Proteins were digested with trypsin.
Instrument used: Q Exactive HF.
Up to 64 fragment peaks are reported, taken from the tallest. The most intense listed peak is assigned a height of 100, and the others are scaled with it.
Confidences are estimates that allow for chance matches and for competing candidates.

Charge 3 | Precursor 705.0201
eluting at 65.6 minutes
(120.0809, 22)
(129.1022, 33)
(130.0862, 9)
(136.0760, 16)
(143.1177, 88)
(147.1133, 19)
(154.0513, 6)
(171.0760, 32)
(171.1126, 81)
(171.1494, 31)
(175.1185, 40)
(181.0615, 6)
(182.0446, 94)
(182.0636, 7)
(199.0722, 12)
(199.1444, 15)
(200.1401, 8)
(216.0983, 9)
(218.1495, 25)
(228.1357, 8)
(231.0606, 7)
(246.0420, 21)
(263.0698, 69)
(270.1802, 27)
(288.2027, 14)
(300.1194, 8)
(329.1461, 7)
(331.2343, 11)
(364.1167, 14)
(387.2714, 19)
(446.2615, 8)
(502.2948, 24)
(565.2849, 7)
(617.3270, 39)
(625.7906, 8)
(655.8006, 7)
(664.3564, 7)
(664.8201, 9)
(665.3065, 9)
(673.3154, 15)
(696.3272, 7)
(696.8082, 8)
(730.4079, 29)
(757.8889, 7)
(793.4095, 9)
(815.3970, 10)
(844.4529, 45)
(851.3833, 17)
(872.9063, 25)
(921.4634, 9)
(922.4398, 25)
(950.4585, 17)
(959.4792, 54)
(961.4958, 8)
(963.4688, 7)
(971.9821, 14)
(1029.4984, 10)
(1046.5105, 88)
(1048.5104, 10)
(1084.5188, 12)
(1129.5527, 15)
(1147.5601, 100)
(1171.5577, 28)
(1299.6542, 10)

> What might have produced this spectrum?
AVVVDDSQKSYQEAFDIAK
Est. probability: 99%
Alternative assignments: n/a

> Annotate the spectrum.
  120.0809 imm(F)
  129.1022 y1-H2O
  130.0862 y1-NH3
  136.0760 imm(Y)
  143.1177 a2
  147.1133 y1
  171.1126 b2
  200.1401 y2-H2O
  218.1495 y2
  270.1802 b3
  329.1461 internal QEA
  331.2343 y3
  446.2615 y4
  664.3564 y6
  757.8889 y13++
  793.4095 y7
  815.3970 y14++
  872.9063 y15++
  921.4634 y8
  922.4398 y16++
  963.4688 y17-NH3++
  971.9821 y17++
  1084.5188 y9
  1171.5577 y10
  1299.6542 y11

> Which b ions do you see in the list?
b2 and b3.

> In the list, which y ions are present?
y1, y2, y3, y4, y6, y7, y8, y9, y10, y11, y13, y14, y15, y16 and y17.

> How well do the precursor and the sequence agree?
Error in ppm: +0.5 (calculated m/z 705.0198).

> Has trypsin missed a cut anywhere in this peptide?
The count is 1, after K9.